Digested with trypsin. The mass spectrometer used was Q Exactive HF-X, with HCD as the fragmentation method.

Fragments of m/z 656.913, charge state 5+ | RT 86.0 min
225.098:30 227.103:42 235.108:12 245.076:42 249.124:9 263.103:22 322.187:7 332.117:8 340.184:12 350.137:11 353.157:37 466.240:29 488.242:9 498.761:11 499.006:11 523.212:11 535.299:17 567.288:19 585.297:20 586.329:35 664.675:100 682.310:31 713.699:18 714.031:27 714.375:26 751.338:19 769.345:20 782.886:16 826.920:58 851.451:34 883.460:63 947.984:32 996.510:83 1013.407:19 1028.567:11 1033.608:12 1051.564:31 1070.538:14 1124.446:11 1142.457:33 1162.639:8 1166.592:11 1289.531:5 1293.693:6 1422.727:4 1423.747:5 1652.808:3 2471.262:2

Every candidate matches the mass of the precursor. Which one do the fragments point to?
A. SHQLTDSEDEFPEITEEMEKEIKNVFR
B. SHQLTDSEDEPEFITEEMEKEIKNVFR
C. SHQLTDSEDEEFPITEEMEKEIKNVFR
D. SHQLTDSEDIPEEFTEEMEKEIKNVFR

Pick A, SHQLTDSEDEFPEITEEMEKEIKNVFR.

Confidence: confident, 99%
What each peak is: 225.098 (b2+) | 227.103 (int(PE)) | 245.076 (int(ED)) | 322.187 (y2+) | 340.184 (int(PEI)) | 353.157 (b3+) | 466.240 (b4+) | 535.299 (y4+) | 567.288 (b5+) | 664.675 (y16+++) | 682.310 (b6+) | 713.699 (y17+++) | 714.031 (y17+++ isotope) | 751.338 (b7-H2O+) | 769.345 (b7+) | 826.920 (y13++) | 883.460 (y14++) | 947.984 (y15++) | 996.510 (y16++) | 1013.407 (b9+) | 1033.608 (y8+) | 1142.457 (b10+) | 1289.531 (b11+) | 1293.693 (y10+) | 1422.727 (y11+) | 1652.808 (y13+)